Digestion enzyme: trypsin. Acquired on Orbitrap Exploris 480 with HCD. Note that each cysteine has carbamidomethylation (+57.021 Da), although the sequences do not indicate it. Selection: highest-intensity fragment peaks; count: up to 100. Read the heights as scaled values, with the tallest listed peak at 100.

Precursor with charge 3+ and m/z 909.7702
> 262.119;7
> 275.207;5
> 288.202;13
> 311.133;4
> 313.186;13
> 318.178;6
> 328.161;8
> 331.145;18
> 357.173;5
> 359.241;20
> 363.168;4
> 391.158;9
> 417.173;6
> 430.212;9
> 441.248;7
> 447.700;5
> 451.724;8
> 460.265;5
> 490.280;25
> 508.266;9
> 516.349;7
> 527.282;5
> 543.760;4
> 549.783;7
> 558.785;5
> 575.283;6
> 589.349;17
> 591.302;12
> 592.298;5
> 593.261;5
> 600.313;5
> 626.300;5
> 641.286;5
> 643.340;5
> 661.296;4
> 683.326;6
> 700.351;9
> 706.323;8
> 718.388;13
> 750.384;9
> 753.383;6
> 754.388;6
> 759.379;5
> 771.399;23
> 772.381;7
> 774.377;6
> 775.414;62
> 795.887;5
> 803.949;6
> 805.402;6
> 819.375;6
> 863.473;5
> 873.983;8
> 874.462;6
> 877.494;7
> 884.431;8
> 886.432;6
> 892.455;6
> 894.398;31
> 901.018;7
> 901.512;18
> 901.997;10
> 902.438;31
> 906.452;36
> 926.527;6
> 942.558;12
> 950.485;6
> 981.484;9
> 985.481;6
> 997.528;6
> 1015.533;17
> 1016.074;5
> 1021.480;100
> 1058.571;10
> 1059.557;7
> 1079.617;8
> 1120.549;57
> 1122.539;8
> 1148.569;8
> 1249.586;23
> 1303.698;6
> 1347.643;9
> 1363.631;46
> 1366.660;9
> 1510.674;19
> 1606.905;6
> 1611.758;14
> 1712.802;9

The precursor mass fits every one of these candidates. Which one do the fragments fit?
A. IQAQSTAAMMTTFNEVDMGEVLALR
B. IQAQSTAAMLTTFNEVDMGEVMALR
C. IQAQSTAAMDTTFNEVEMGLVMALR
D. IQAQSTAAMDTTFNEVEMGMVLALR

Answer: B
Tally of matched b and y ions: 7 for A, 20 for B, 10 for C and 8 for D.

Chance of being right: 0.90
Assignments: 288.202 [y2], 359.241 [y3], 490.280 [y4], 589.349 [y5], 718.388 [y6], 775.414 [y7], 906.452 [y8], 1021.480 [y9], 1120.549 [y10], 1249.586 [y11], 1363.631 [y12], 1510.674 [y13], 1611.758 [y14], 1712.802 [y15], 313.186 [b3], 441.248 [b4], 700.351 [b7], 771.399 [b8], 902.438 [b9], 1015.533 [b10], 683.326 [b7-NH3], 753.383 [b8-H2O], 884.431 [b9-H2O], 997.528 [b10-H2O], 1347.643 [b13-NH3], 262.119 [int. FN], 328.161 [int. QAQ], 363.168 [int. TFN], 391.158 [int. FNE]